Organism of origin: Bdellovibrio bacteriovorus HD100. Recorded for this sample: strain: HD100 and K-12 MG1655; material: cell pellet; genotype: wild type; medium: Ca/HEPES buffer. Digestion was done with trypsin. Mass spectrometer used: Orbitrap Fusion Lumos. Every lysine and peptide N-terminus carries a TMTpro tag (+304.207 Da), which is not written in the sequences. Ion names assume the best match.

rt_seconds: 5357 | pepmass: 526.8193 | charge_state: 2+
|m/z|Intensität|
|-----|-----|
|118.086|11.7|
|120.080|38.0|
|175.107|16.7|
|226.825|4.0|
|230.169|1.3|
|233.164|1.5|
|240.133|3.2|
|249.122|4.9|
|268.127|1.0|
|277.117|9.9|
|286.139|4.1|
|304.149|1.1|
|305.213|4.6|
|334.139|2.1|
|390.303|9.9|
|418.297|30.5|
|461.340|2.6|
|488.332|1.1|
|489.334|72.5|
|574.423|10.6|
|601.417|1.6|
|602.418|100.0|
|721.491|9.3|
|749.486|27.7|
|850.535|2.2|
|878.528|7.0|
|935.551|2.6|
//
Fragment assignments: 118.086 -> y1, 175.107 -> y2, 304.149 -> y3, 418.297 -> b1, 489.334 -> b2, 602.418 -> b3, 749.486 -> b4, 878.528 -> b5, 935.551 -> b6, 286.139 -> y3-H2O, 390.303 -> a1, 461.340 -> a2, 574.423 -> a3, 721.491 -> a4, 850.535 -> a5, 249.122 -> int(FE-CO), 277.117 -> int(FE), 334.139 -> int(FEG), 120.080 -> imm(F), 305.213 -> cleaved tag
Peptide: IALFEGV
Estimated probability: 99%
Chemical formula: C44[13C]7H82N8[15N]2O13
Calculated mass: 1051.6238 Da
Precursor mass error: +0.2 ppm
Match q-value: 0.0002
Taxon: Bdellovibrio bacteriovorus
Precursor neutral mass: 1051.624 Da
Order not fixed by the main ion series: none